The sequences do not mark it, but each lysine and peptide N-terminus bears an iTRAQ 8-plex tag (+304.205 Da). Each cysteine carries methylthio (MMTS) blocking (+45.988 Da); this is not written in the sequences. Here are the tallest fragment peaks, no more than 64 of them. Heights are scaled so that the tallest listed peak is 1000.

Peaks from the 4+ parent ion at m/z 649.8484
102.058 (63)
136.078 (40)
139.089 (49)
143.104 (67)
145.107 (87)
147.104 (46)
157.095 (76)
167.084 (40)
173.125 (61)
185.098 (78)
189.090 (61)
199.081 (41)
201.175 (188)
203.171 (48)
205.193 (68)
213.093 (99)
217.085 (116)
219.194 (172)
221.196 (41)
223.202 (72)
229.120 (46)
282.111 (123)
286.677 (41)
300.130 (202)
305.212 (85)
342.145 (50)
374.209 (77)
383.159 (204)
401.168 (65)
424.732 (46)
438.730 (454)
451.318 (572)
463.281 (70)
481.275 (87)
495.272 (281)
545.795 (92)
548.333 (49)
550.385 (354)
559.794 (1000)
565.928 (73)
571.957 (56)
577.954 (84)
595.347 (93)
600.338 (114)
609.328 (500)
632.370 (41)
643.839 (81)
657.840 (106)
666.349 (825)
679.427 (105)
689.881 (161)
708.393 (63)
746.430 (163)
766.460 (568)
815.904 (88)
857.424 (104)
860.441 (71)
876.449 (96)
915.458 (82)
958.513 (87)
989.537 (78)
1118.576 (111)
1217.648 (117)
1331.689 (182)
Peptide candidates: {"GTHFEIEVNPSDTVSEVK": "99%"}
Modifications: only the fixed ones | Error: +0.1 ppm | Bonds covered: 13 of 17 | Precursor neutral mass: 2595.364 Da | Order not fixed by the main ion series: G1-T2, P10-D12, T13-V14
Peak identities: {"229.120": "int EV", "305.212": "cleaved tag", "374.209": "b4²⁺", "401.168": "int PSDT", "438.730": "b5²⁺", "451.318": "y1", "463.281": "b2", "495.272": "b6²⁺", "550.385": "y2", "559.794": "b7²⁺", "600.338": "b3", "609.328": "b8²⁺", "657.840": "b9-NH3²⁺", "666.349": "b9²⁺", "679.427": "y3", "766.460": "y4", "815.904": "b12²⁺", "857.424": "b13-H2O²⁺", "876.449": "b5", "989.537": "b6", "1118.576": "b7", "1217.648": "b8", "1331.689": "b9"}

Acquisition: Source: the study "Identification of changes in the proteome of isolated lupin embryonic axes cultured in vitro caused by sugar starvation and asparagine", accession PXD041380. Species listed for the study: Lupinus albus and Lupinus mutabilis. Sample details: material: embryonic axes; time: 96 h in vitro culture; medium: Heller medium. Cleaved with trypsin. Instrument of acquisition: Q Exactive.